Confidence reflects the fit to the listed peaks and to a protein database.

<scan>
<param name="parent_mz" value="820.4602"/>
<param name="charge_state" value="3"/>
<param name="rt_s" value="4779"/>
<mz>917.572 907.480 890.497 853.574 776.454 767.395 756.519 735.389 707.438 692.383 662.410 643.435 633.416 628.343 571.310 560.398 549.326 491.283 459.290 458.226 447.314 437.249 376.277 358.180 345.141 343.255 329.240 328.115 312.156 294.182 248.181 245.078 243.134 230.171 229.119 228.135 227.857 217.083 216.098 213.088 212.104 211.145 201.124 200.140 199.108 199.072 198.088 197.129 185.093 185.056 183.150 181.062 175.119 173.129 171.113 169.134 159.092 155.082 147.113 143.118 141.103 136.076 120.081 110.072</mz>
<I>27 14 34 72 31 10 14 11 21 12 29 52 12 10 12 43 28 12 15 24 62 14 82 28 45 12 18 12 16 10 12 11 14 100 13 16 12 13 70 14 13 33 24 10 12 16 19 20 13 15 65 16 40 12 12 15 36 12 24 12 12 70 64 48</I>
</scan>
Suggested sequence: SQELLDTLQTNTVVPIM[Oxidation]LAK[TMT6plex]
Reliability: 0.90
Modifications: oxidation on M17 and a TMT 6/10/11-plex tag on K20 | Formula: C105[13C]4H188N25[15N]O35S | Precursor mass error: +1.3 ppm | Bonds covered: 9 of 19 | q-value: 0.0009 | Protein match: LD36273p (sni, Q9W3H4) | Protein positions: 104-123 | Taxon: Drosophila melanogaster | Order taken from the database: S1-Q2, D6-V14, P15-I16
Interpreted peaks:
198.088 → b2-H2O
199.072 → b2-NH3
216.098 → b2
230.171 → cleaved tag
328.115 → b3-NH3
345.141 → b3
358.180 → internal PIM[Oxidation]
376.277 → y1
447.314 → y2
458.226 → b4
459.290 → y6++
560.398 → y3
571.310 → b5
643.435 → y4-CH4SO
707.438 → y4
756.519 → y5-CH4SO
853.574 → y6-CH4SO
917.572 → y6

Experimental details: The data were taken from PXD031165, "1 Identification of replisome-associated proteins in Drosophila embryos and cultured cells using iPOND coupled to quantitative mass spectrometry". Sample organism: Drosophila melanogaster. Experimental condition: extract: iPOND streptavidin pull-down of EdU-labelled nascent chromatin; multiplexed conditions: EdU pulse and thymidine chase replicates. Proteolysis was carried out with trypsin. Fragment ions were generated by HCD.